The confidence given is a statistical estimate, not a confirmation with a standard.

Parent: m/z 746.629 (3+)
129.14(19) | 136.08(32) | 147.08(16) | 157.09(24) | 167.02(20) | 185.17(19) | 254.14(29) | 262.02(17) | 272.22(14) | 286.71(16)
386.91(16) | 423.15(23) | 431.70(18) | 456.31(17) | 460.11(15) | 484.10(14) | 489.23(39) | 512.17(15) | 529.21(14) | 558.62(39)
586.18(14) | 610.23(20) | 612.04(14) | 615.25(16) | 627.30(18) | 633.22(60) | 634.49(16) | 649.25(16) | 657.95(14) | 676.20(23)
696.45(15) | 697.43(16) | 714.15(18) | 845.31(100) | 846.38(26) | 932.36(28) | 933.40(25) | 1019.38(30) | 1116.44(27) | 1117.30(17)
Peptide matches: no peptide assigned

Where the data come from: The origin of the sample is Mus musculus. Conditions of this sample: material: endothelial cells; extract: phosphopeptide enrichment, TiO2. The instrument was Orbitrap Fusion Lumos. The fragment scans are low resolution (about ±0.5 m/z).